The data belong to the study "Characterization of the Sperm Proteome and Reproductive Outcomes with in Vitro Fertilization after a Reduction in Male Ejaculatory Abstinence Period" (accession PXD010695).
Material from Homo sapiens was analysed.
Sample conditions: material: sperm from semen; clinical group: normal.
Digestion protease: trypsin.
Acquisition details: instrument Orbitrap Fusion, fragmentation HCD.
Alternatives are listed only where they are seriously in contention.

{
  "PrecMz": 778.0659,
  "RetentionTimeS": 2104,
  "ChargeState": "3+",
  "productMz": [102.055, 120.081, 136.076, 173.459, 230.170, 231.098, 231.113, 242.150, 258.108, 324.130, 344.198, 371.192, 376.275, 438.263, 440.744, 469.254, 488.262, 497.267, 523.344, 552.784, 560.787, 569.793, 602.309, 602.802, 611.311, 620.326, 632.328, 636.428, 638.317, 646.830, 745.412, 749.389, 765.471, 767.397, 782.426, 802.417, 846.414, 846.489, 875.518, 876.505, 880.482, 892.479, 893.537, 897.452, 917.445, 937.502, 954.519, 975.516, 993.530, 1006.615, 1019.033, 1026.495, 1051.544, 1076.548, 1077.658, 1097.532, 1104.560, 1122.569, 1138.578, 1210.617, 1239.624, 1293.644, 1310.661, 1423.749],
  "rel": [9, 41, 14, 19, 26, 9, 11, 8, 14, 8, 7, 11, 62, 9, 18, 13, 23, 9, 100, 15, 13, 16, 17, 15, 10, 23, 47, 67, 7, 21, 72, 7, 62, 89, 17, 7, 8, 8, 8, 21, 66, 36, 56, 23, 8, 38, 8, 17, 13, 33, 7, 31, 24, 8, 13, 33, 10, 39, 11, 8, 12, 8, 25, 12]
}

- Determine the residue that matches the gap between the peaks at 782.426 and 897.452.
  For a gap of 115.026, the match is aspartate (D), with residue mass 115.027.

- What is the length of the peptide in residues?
  A total of 15 residues.

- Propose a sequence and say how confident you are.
  [TMT6plex]-C[Carbamidomethyl]LELFTELAEDK[TMT6plex]ENY (confident)

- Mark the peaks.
  102.055 is Imm-E | 120.081 is Imm-F | 136.076 is Imm-Y | 230.170 is tag ion | 632.328 is b3 | 745.412 is b4 | 782.426 is y4 | 892.479 is b5 | 897.452 is y5 | 954.519 is b12++ | 975.516 is b6-H2O | 993.530 is b6 | 1019.033 is b13++ | 1026.495 is y6 | 1097.532 is y7 | 1104.560 is b7-H2O | 1122.569 is b7 | 1210.617 is y8

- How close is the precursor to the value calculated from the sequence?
  Error +2.1 ppm vs. calculated m/z 778.0643.